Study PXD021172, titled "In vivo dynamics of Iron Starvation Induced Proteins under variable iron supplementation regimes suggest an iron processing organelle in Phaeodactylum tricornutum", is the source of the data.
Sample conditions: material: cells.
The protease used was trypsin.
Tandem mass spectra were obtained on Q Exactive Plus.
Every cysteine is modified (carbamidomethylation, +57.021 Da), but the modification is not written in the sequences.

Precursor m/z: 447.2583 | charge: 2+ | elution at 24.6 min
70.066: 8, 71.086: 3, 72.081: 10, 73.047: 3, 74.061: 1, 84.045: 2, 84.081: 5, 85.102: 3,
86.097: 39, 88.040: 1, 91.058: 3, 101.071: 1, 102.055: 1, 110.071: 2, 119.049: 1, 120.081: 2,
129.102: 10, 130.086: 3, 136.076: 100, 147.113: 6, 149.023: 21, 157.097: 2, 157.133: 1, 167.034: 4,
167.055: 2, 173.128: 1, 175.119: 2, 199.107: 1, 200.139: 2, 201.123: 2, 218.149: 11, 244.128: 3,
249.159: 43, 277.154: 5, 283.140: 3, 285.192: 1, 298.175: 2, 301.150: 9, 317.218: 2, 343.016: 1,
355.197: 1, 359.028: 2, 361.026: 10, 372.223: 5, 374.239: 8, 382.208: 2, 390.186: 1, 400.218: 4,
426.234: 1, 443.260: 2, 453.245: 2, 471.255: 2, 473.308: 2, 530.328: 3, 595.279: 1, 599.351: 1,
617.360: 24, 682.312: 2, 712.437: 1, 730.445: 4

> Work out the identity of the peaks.
immonium Y (136.076); a2 (249.159); immonium L/I (86.097); y7 (617.360); y2 (218.149); y1-H2O (129.102); immonium V (72.081); SGVG internal (301.150); y4 (374.239); y1 (147.113); immonium K-NH3 (84.081); b2 (277.154); y8 (730.445); y6 (530.328); SGV internal (244.128); y1-NH3 (130.086); y3 (317.218); GV internal (157.097); y2-H2O (200.139); y5 (473.308); y2-NH3 (201.123); y7-H2O (599.351); y8-H2O (712.437)

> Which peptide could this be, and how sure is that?
- YLSGVGVAK	0.99

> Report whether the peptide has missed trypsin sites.
Missed cleavages: none.

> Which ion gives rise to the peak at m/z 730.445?
Identity of m/z 730.445: y8 - the last 8 residues (LSGVGVAK), charge 1+.

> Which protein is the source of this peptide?
Uncharacterized protein (PTTT1_LOCUS53804, A0A8J9U042), residues 42 to 50.

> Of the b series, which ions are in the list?
b2.